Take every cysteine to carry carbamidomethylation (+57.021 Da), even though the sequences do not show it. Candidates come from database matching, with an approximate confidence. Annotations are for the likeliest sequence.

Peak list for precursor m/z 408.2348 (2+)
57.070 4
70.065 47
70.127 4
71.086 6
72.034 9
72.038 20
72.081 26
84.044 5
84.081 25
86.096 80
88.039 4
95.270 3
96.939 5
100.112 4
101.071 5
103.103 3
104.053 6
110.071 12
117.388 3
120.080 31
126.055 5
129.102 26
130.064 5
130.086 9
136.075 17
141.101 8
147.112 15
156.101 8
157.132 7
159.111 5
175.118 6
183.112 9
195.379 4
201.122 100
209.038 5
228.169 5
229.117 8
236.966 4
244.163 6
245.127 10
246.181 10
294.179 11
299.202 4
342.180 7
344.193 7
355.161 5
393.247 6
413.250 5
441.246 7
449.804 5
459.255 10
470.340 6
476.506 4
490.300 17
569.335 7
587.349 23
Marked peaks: 147.112 is y(1) +K; 246.181 is y(2) +V; 393.247 is y(3) +F; 490.300 is y(4) +P; 587.349 is y(5) +P; 294.179 is y(5)²⁺; 229.117 is b(2) +DI; 129.102 is y(1)-H2O; 130.086 is y(1)-NH3; 228.169 is y(2)-H2O; 88.039 is a(1); 201.122 is a(2); 245.127 is internal-PF; 342.180 is internal-PPF; 344.193 is internal-PFV; 441.246 is internal-PPFV; 70.065 is imm P; 72.081 is imm V; 84.081 is imm K-NH3; 86.096 is imm L/I; 120.080 is imm F
Peptide call: DIPPFVK, probability 99%
Mods: none
Matched intensity: 68%
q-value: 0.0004
Protein: Thiol-disulfide oxidoreductase ResA (resA, A0A0K2G859)
Protein's organism: Nitrospira moscoviensis
Order not fixed by the main ion series: D1-I2

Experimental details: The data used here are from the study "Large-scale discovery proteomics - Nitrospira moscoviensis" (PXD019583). The origin of the sample is Nitrospira moscoviensis. The sample: run type: fraction series; strain: M-1; genome: NZ_CP011801.1; material: cells; medium: NOB mineral salts medium with nitrite; setting: membrane bioreactor, steady state; extract: soluble protein fraction, high pH reversed-phase fractionated; fraction: high pH fraction 4. The protease here was trypsin. The mass spectrometer used for acquisition was Q Exactive.